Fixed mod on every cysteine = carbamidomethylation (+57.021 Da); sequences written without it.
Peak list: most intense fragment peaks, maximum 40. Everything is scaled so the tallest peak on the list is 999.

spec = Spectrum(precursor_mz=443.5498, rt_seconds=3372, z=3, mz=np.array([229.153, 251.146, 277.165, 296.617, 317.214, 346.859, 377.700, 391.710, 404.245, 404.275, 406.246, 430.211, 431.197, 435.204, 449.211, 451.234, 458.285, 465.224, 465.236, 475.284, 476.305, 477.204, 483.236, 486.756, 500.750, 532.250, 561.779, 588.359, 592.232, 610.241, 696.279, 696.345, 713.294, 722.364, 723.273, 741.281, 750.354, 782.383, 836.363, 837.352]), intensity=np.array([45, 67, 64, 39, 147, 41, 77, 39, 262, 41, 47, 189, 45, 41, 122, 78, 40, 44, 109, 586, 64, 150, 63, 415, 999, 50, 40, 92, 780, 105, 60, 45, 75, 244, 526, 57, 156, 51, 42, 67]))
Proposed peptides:
1. EDLHDMLASLGK: 0.90
Modifications: none | Chemical formula: C56H93N15O20S | Monoisotopic mass: 1327.6442 Da | Error: -12.5 ppm | Intensity explained: 46% | Bonds covered: 5 of 11 | Observed mass: 1327.628 Da
Identified fragments:
  317.214 y3
  404.245 y4
  475.284 y5
  588.359 y6
  610.241 b5
  741.281 b6
  477.204 b4-H2O
  592.232 b5-H2O
  296.617 b5-H2O++
  723.273 b6-H2O
  836.363 b7-H2O
  251.146 internal LH

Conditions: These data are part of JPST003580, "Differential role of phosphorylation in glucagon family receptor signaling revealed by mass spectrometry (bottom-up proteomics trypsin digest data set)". The sample was obtained from Homo sapiens. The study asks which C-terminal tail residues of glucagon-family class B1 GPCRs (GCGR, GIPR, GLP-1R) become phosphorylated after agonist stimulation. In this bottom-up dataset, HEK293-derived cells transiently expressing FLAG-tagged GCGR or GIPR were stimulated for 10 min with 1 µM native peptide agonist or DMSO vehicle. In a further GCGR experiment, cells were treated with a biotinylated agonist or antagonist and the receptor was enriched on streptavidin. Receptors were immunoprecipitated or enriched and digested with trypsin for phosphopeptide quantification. Sample details: strain: FreeStyle 293-F; material: cells; treatment: vehicle (DMSO); time: 10 min. The enzyme used for digestion was trypsin.